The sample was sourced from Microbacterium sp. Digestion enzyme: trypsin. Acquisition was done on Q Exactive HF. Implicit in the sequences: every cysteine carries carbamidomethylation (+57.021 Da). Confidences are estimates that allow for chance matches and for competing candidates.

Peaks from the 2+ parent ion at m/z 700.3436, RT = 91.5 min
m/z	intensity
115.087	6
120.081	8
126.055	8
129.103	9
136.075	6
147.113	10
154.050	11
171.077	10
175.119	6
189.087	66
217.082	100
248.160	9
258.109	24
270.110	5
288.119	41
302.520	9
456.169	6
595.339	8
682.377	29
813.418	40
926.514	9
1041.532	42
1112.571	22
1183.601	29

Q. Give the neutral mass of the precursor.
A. (m/z − 1.00728) × 2 = 1398.673 Da.

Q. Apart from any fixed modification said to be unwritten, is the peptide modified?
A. No.

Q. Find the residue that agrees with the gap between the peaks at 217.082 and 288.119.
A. Taking the difference yields 71.037, in agreement with alanine (A), residue mass 71.037.

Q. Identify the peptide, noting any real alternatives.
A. SEAADLMSSFLTK (prob. 99%)

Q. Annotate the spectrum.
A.
- 120.081: immonium F
- 129.103: y1-H2O
- 147.113: y1
- 189.087: a2
- 217.082: b2
- 248.160: y2
- 258.109: internal AAD
- 270.110: b3-H2O
- 288.119: b3
- 456.169: b5-H2O
- 595.339: y5
- 682.377: y6
- 813.418: y7
- 926.514: y8
- 1041.532: y9
- 1112.571: y10
- 1183.601: y11